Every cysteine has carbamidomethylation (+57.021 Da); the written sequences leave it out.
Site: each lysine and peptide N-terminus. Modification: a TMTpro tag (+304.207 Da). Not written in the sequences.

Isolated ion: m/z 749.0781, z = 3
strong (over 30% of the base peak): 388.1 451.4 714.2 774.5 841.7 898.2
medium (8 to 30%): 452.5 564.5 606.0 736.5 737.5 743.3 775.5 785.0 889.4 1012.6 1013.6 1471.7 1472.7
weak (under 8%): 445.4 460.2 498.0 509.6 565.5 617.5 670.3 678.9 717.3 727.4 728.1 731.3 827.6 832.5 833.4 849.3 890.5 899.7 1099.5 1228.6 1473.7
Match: ELNSTYSEQDPLLK
Probability correct: 0.99
Other candidates: -
Modifications: only the fixed ones; Calculated monoisotopic mass: 2244.2135 Da; Precursor error: -0.4 ppm; Explained intensity: 84%; Bonds covered: 9 of 13; Organism: Homo sapiens
Peak identities:
451.4 y1 +K
564.5 y2 +L
774.5 y4 +PL
388.1 y4^2+
889.4 y5 +D
445.4 y5^2+
509.6 y6^2+ +Q
617.5 y8^2+ +SE
849.3 b5
1012.6 b6 +Y
1099.5 b7 +S
1228.6 b8 +E
678.9 b9^2+ +Q
1471.7 b10 +D
736.5 b10^2+
785.0 b11^2+ +P
841.7 b12^2+ +L
898.2 b13^2+ +L
731.3 b4-NH3
606.0 b8-H2O^2+
727.4 b10-H2O^2+
743.3 precursor-H2O^3+
452.5 y1 iso1
565.5 y2 iso1
775.5 y4 iso1
890.5 y5 iso1
1013.6 b6 iso1
1472.7 b10 iso1

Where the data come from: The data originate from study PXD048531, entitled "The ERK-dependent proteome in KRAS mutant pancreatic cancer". The sample derives from Homo sapiens. Recorded for this sample: material: cultured cells; health: pancreatic ductal adenocarcinoma (KRAS mutant); extract: total peptides (global proteome); multiplexed conditions: SCH772984 1 uM vs vehicle (DMSO), 1 h and 24 h; fraction: 15. Protein cleavage by trypsin. The spectra come from Orbitrap Fusion Lumos, and fragmentation was by CID. Fragment masses are of low resolution, good to about 0.5 m/z.